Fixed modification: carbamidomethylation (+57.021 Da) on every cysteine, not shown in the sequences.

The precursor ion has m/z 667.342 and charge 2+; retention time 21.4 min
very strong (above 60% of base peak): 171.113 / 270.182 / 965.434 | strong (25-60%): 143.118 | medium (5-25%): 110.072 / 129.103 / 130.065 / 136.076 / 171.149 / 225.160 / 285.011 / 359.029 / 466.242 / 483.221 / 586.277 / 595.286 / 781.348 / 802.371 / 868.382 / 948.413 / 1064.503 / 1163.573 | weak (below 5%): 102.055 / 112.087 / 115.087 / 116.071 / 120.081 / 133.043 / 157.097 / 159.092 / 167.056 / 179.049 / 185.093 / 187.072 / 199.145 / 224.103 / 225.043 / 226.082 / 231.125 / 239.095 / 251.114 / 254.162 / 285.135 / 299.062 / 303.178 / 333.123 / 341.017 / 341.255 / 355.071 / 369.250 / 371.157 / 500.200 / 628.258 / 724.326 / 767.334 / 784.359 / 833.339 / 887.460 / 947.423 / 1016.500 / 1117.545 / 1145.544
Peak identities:
ion	m/z
y3	466.242
y4	595.286
y5	724.326
y6	781.348
y7	868.382
y8	965.434
y8^2	483.221
y9	1064.503
y10	1163.573
b2	171.113
b3	270.182
b4	369.250
y8-H2O	947.423
y8-NH3	948.413
a2	143.118
a4	341.255
internal PS-CO	157.097
internal VV-CO	171.149
internal PS	185.093
internal GQ[Deamidated]	187.072
internal VV	199.145
internal PSGQ[Deamidated]	371.157
internal PSGQ[Deamidated]E	500.200
internal PSGQ[Deamidated]EQ	628.258
immonium E	102.055
immonium R-NH3	112.087
immonium Y	136.076
Assignment: AVVVPSGQ[Deamidated]EQRY
Conf.: near certain, 99%
Protein match: HLA class I histocompatibility antigen, C alpha chain (HLA-C, P10321)
Residues: 270-281
Precursor neutral mass: 1332.669 Da
Order not shown by the fragments: A1-V2, Q10-Y12

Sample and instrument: Sample species: Homo sapiens. Sample details: strain: EBV-transformed B-lymphoblastoid cell line; material: cells; medium: RPMI with 10% fetal calf serum; extract: HLA-DQ bound peptides, anti-DQ affinity purification and acid elution; method: nano-LC C18, Q Exactive data-dependent acquisition, positive mode. Which fragmentation method? HCD.